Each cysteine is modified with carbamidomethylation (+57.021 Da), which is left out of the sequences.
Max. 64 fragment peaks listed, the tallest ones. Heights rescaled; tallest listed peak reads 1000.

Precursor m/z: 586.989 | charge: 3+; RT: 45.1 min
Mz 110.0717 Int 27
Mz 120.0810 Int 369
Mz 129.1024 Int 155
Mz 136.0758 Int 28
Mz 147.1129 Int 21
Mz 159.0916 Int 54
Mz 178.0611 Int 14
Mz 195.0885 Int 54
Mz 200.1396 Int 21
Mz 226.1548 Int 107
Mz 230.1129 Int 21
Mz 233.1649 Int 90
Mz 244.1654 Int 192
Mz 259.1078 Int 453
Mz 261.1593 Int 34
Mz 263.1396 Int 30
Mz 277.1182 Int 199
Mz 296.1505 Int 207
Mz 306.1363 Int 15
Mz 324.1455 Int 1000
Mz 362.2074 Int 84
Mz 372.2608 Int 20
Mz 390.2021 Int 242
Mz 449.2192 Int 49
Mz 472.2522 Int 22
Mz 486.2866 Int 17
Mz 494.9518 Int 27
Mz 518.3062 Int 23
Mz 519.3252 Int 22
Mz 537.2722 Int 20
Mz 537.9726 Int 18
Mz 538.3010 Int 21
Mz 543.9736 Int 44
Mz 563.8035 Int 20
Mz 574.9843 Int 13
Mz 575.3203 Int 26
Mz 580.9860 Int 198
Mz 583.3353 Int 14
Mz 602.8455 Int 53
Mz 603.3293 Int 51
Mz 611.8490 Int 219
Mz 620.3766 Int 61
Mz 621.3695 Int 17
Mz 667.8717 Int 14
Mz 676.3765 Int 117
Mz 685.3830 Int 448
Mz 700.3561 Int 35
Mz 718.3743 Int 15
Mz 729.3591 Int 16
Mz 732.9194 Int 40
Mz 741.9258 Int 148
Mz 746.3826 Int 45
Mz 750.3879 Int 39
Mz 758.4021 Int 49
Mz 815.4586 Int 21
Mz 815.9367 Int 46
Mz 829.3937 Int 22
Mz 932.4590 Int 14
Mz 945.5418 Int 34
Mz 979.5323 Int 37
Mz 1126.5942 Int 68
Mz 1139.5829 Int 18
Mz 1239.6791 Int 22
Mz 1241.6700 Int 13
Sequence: [Acetyl]-SFLFGSRSSKTFKPK
Probability correct: 0.99
PTMs: acetylation on the N-terminus; Calculated monoisotopic mass: 1757.9465 Da; Protein: MOB kinase activator 1B (MOB1B, Q7L9L4); Position in protein: 2-16; Organism: Homo sapiens; Residues whose order the peaks leave open: S6-K10
Interpreted peaks: 147.1129 -> y1 | 244.1654 -> y2 | 372.2608 -> y3 | 519.3252 -> y4 | 620.3766 -> y5 | 583.3353 -> y10(2+) | 611.8490 -> y11(2+) | 685.3830 -> y12(2+) | 741.9258 -> y13(2+) | 494.9518 -> y13(3+) | 815.4586 -> y14(2+) | 543.9736 -> y14(3+) | 277.1182 -> b2 | 390.2021 -> b3 | 537.2722 -> b4 | 1139.5829 -> b10 | 758.4021 -> b13(2+) | 129.1024 -> y1-H2O | 226.1548 -> y2-H2O | 602.8455 -> y11-H2O(2+) | 603.3293 -> y11-NH3(2+) | 676.3765 -> y12-H2O(2+) | 732.9194 -> y13-H2O(2+) | 259.1078 -> b2-H2O | 362.2074 -> a3 | 580.9860 -> parent-H2O(3+) | 233.1649 -> int. FL-CO | 261.1593 -> int. FL | 120.0810 -> immonium F

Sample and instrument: Species sampled: Homo sapiens. Cleaved with trypsin. Fragmented using HCD.